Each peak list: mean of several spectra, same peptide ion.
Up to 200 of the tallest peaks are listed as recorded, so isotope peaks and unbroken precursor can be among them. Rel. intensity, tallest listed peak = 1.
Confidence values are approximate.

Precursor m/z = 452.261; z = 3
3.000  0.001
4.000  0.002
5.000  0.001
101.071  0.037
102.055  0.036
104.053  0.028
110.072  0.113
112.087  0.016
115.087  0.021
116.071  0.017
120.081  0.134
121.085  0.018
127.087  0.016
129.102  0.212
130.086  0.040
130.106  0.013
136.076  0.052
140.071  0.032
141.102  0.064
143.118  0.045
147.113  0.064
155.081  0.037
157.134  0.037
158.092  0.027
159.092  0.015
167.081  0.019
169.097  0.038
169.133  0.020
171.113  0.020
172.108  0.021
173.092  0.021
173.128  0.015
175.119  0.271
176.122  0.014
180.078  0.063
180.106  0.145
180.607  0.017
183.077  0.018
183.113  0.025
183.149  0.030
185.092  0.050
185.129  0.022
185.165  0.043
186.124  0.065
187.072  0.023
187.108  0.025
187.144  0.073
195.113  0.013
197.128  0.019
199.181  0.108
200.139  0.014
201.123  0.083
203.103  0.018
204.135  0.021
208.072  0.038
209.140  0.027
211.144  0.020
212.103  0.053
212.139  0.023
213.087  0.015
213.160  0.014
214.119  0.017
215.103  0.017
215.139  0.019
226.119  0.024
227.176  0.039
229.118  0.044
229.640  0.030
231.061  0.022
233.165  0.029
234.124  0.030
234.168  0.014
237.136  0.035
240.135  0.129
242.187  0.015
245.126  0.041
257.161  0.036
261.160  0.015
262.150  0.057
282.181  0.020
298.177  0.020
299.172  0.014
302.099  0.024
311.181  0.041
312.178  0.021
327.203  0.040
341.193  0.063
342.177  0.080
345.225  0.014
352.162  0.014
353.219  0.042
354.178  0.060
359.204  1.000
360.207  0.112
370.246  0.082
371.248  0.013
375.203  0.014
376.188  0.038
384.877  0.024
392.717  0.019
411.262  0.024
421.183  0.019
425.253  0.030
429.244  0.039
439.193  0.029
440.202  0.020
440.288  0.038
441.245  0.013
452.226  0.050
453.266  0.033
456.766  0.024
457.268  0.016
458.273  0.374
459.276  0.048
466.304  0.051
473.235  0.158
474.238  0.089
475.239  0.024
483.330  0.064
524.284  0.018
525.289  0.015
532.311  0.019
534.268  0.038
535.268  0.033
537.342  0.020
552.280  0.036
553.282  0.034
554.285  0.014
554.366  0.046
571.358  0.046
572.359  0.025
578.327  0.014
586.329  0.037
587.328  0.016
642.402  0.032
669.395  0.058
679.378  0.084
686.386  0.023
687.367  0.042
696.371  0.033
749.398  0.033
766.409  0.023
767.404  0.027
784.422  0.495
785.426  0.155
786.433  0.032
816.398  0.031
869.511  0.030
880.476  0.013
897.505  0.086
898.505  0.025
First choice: (cam)-AKLLADDIVPSR 0.90; AK(cam)LLADDIVPSR 0.05
Localization is not certain.
Modifications: carbamidomethylation on the N-terminus; Chemical formula: C59H103N17O19; Intensity explained: 60%; Protein: Osmotically-inducible protein Y (osmY, P0AFH8); Stretches of unproven order: A1-K2
Ion assignments (best match):
* 359.204 = y3
* 784.422 = b7
* 458.273 = y4
* 175.119 = y1
* 785.426 = b7 iso1
* 180.106 = y3^2
* 120.081 = b2-H2O^2
* 240.135 = b2-NH3
* 360.207 = y3 iso1
* 199.181 = int LL-CO
* 897.505 = b8
* 201.123 = int DI-CO
* 370.246 = b3
* 342.177 = y3-NH3
* 483.330 = b4
* 341.193 = y3-H2O
* 669.395 = b6
* 262.150 = y2
* 466.304 = b4-NH3
* 185.092 = int PS
* 459.276 = y4 iso1
* 554.366 = b5
* 571.358 = y5
* 229.118 = int DI
* 185.165 = int IV-CO
* 353.219 = b3-NH3
* 245.126 = y2-NH3
* 227.176 = int LL
* 157.134 = int LA-CO
* 101.071 = a1
* 257.161 = b2
* 786.433 = b7 iso2
* 229.640 = y4^2
* 869.511 = a8
* 233.165 = b4-H2O^2
* 158.092 = y1-NH3
* 572.359 = y5 iso1
* 898.505 = b8 iso1
* 302.099 = int ADD
* 686.386 = y6
* 187.072 = int AD
* 766.409 = b7-H2O
* 185.129 = int LA
* 231.061 = int DD
* 537.342 = b5-NH3
* 169.133 = int VP-CO
* 392.717 = b7^2
* 197.128 = int VP
* 167.081 = int PS-H2O
* 180.607 = y3^2 iso1
* 112.087 = Imm-R-NH3
* 242.187 = int KL
* 213.160 = int IV
* 176.122 = y1 iso1
* 371.248 = b3 iso1
* 441.245 = y4-NH3
* 880.476 = b8-NH3

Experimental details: The biological source of the sample is Escherichia coli. Peptides were fragmented with HCD.